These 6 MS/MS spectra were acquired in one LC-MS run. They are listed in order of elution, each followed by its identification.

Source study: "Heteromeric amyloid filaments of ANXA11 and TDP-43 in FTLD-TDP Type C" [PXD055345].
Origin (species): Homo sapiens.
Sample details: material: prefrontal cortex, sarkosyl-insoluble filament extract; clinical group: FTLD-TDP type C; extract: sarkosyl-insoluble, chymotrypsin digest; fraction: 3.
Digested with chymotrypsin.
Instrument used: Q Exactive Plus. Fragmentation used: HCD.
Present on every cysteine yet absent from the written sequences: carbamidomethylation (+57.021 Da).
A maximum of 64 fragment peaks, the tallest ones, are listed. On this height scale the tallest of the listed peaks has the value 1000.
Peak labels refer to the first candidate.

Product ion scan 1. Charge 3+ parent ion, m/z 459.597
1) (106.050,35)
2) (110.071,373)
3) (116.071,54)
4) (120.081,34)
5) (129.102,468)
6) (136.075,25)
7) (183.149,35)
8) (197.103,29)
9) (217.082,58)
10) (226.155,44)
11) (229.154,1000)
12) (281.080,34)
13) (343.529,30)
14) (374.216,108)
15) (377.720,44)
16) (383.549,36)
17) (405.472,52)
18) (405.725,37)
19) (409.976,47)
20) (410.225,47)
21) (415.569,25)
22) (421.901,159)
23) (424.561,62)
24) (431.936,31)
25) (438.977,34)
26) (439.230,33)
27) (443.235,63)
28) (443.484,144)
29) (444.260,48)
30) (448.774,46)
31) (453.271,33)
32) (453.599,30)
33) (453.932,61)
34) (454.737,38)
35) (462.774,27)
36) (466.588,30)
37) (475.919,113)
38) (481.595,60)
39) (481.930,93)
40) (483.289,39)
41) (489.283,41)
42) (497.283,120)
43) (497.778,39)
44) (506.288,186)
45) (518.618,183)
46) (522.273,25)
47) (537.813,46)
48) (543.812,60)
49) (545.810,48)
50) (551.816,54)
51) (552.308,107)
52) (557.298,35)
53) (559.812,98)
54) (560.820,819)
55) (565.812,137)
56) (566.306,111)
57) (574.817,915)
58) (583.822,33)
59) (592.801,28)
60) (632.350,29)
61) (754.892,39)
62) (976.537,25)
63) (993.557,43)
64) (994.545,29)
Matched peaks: 229.15 (y2 +PL), 552.31 (y5 +VSH), 377.72 (b6(2+)), 462.77 (b8(2+) +AV), 506.29 (b9(2+) +S), 574.82 (b10(2+) +H), 993.56 (b9-H2O), 994.55 (b9-NH3), 497.28 (b9-H2O(2+)), 497.78 (b9-NH3(2+)), 565.81 (b10-H2O(2+)), 566.31 (b10-NH3(2+)), 453.60 (precursor-H2O(3+)), 110.07 (imm(H))
Assignment: KRSRPEAVSHPL
Match probability: 0.90
Mods: none | Elemental formula: C59H101N21O17 | Matched intensity: 45% | Bond coverage: 5 of 11 | Precursor neutral mass: 1375.769 Da

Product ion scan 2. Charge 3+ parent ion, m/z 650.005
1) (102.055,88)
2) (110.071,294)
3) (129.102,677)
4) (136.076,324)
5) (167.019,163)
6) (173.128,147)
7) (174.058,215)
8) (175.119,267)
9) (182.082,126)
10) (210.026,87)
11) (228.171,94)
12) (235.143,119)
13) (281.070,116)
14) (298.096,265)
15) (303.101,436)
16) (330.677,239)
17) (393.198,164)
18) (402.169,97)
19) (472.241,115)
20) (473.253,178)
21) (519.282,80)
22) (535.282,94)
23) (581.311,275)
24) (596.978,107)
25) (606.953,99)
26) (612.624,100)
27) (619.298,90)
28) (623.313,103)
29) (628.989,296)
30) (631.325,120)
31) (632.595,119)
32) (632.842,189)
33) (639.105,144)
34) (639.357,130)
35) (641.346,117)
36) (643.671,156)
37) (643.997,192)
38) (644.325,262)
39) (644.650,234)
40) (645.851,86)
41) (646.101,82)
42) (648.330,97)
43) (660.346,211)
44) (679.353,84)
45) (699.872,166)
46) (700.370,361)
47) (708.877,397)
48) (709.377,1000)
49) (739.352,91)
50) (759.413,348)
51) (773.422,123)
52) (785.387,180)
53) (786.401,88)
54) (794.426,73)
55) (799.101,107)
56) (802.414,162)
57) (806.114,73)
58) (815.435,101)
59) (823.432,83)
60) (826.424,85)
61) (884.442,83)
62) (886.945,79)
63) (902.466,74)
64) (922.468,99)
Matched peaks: 519.28 (y5), 648.33 (y6 +E), 785.39 (y7 +H), 393.20 (y7(2+)), 884.44 (y8 +V), 632.84 (y12(2+)), 759.41 (y14(2+) +PR), 823.43 (y15(2+) +Q), 902.47 (y17(2+) +SA), 922.47 (y18-NH3(2+)), 644.00 (precursor-H2O(3+)), 644.33 (precursor-NH3(3+)), 102.06 (imm(E)), 110.07 (imm(H))
Assignment: SGSAQPRPPSVVHESRSAV
Match probability: 0.90
Mods: none | Elemental formula: C81H134N28O28 | Matched intensity: 20% | Bond coverage: 8 of 18 | Precursor neutral mass: 1946.993 Da

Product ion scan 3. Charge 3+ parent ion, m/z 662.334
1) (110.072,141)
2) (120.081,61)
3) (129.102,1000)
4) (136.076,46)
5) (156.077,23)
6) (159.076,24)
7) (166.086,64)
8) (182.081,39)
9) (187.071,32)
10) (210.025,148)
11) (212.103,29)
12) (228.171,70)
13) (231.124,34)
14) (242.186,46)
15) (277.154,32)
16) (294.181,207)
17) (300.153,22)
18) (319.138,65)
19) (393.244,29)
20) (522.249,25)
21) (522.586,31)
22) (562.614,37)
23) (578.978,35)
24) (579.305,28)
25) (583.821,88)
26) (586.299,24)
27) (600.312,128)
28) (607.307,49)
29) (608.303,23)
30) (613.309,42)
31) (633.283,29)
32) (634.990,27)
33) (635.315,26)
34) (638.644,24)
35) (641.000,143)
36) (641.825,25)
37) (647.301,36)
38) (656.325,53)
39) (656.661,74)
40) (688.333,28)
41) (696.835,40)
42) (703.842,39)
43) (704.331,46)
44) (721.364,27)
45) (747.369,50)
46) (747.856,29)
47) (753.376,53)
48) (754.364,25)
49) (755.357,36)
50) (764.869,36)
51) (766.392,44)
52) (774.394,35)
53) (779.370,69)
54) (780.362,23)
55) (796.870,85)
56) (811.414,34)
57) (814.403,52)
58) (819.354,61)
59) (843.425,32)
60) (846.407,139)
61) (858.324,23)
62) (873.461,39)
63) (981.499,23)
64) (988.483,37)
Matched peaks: 166.09 (y1 +F), 294.18 (y2 +K), 393.24 (y3 +V), 766.39 (y7), 583.82 (y11(2+)), 779.37 (y14(2+) +M[+15.9949]EN[+0.9840]), 843.43 (y15(2+) +K), 562.61 (y15(3+)), 600.31 (y16(3+) +I), 187.07 (b2 +AD), 300.15 (b3 +I), 704.33 (b6 +KM[+15.9949]E), 819.35 (b7 +N[+0.9840]), 796.87 (b15(2+)), 846.41 (b16(2+) +V), 277.15 (y2-NH3), 747.37 (y14-CH4SO(2+)), 755.36 (b7-CH4SO), 159.08 (a2), 641.00 (precursor-CH4SO(3+)), 656.33 (precursor-H2O(3+)), 656.66 (precursor-NH3(3+)), 120.08 (imm(F))
Assignment: ADIKM[+15.9949]EN[+0.9840]GKSKGCGVVKF
Match probability: 0.99
Mods: oxidation on M5 and deamidation on N7 | Elemental formula: C84H141N23O28S2 | Matched intensity: 37% | Bond coverage: 9 of 17 | Precursor neutral mass: 1983.980 Da

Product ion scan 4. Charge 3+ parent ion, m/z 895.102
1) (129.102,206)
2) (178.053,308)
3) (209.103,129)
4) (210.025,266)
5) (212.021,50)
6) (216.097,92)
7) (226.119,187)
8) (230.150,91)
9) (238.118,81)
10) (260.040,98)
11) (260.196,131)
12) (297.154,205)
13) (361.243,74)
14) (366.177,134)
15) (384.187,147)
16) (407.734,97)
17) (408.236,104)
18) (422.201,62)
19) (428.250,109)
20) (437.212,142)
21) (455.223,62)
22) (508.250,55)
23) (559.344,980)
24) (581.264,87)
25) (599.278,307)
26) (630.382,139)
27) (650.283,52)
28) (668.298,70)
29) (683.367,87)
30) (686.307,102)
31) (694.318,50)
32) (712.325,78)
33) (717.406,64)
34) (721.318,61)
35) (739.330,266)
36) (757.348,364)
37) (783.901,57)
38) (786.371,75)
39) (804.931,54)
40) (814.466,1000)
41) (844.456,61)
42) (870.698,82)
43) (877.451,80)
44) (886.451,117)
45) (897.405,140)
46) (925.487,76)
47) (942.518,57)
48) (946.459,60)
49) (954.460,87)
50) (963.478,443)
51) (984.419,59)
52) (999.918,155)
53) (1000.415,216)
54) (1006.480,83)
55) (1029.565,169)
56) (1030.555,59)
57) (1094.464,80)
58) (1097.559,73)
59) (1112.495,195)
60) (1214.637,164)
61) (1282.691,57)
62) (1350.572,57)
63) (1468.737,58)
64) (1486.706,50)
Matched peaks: 260.20 (y2 +KL), 361.24 (y3 +T), 559.34 (y5 +PT), 630.38 (y6 +A), 717.41 (y7 +S), 814.47 (y8 +P), 407.73 (y8(2+)), 942.52 (y9 +Q), 1029.57 (y10 +S), 1214.64 (y12 +GQ), 886.45 (y18(2+)), 963.48 (y20(2+) +PG), 384.19 (b5), 455.22 (b6 +A), 686.31 (b9 +SSG), 757.35 (b10 +A), 925.49 (y9-NH3), 1468.74 (y15-H2O), 877.45 (y18-H2O(2+)), 954.46 (y20-H2O(2+)), 238.12 (b3-H2O), 366.18 (b5-H2O), 437.21 (b6-H2O), 668.30 (b9-H2O), 739.33 (b10-H2O), 216.10 (internal-SQ), 226.12 (internal-QP), 230.15 (internal-TK), 297.15 (internal-APGA), 428.25 (internal-PTTK), 408.24 (y8(2+) M+1)
Assignment: SAPGAASSGAPGPTSGSQGQSQPSAPTTKL at M+1
Match probability: 0.90
Mods: none | Elemental formula: C110H180N34O44 | Matched intensity: 63% | Bond coverage: 14 of 29 | Precursor neutral mass: 2682.284 Da (M+1 peak)

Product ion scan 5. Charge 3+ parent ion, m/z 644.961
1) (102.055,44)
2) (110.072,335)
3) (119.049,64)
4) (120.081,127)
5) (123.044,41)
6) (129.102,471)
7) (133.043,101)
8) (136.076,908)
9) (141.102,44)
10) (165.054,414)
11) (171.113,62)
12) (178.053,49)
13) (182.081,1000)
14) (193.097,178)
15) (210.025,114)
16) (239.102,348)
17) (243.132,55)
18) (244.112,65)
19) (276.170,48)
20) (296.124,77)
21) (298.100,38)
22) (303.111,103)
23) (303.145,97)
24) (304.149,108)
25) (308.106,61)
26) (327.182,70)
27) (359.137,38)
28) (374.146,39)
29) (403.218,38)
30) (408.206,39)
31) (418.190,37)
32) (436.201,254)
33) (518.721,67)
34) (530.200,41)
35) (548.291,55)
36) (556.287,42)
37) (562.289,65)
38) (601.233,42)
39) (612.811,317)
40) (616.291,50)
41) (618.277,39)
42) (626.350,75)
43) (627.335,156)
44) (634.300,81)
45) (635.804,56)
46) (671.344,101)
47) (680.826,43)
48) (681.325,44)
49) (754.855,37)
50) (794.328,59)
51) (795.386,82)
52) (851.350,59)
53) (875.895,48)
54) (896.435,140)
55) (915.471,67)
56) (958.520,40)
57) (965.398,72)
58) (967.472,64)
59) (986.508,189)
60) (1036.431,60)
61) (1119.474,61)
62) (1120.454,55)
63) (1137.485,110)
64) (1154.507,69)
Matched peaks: 182.08 (y1 +Y), 239.10 (y2 +G), 296.12 (y3 +G), 795.39 (y7), 896.44 (y8 +T), 967.47 (y9 +A), 276.17 (b2 +KF), 436.20 (b3 +C), 634.30 (b5 +PT), 794.33 (b6 +C), 851.35 (b7 +G), 965.40 (b8 +N), 1036.43 (b9 +A), 518.72 (b9(2+)), 1137.49 (b10 +T), 875.90 (b16(2+)), 418.19 (b3-H2O), 616.29 (b5-H2O), 1119.47 (b10-H2O), 1120.45 (b10-NH3), 680.83 (b12-H2O(2+)), 681.33 (b12-NH3(2+)), 408.21 (a3), 243.13 (internal-IE), 308.11 (internal-FC), 359.14 (internal-CPT), 530.20 (internal-PTCGN), 102.06 (imm(E)), 120.08 (imm(F)), 133.04 (imm(C(cam))), 136.08 (imm(Y))
Assignment: KFCPTCGNATKIEEGGY at M+1
Match probability: 0.99
Mods: only the fixed ones | Elemental formula: C82H126N22O28S2 | Matched intensity: 54% | Bond coverage: 11 of 16 | Precursor neutral mass: 1931.861 Da (M+1 peak)

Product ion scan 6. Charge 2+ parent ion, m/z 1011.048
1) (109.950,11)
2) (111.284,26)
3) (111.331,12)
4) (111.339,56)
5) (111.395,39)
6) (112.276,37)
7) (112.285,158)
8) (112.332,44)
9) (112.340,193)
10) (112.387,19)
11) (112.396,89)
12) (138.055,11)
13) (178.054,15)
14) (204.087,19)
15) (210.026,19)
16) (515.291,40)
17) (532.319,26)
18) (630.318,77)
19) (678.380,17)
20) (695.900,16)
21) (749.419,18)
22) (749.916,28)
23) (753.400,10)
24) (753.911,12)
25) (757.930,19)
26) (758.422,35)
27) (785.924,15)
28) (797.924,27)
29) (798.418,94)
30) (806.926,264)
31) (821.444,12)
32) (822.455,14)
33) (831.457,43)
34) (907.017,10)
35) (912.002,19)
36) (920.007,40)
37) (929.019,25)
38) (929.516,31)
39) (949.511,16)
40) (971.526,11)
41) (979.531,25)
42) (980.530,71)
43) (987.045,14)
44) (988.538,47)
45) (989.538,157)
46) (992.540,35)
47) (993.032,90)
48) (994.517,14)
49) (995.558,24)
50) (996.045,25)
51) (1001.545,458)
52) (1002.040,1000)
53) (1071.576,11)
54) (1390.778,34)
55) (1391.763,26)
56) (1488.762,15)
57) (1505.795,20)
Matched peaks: 821.44 (y7), 949.51 (y8 +Q), 1390.78 (y12), 695.90 (y12(2+)), 1505.80 (y13 +D), 753.40 (y13(2+)), 831.46 (y14(2+) +R), 515.29 (b4), 630.32 (b5 +D), 1071.58 (b9), 678.38 (b11(2+) +QR), 749.42 (b13(2+) +AA), 806.93 (b14(2+) +D), 920.01 (b16(2+) +LL), 1488.76 (y13-NH3), 822.46 (y14-H2O(2+)), 798.42 (b7-H2O), 797.92 (b14-H2O(2+)), 1001.55 (precursor-H2O(2+)), 1002.04 (precursor-NH3(2+)), 749.92 (b13(2+) M+1)
Assignment: KTERDVSVRQRAADLLY at M+1
Match probability: 0.99
Mods: none | Elemental formula: C86H146N28O28 | Matched intensity: 60% | Bond coverage: 9 of 16 | Precursor neutral mass: 2020.081 Da (M+1 peak)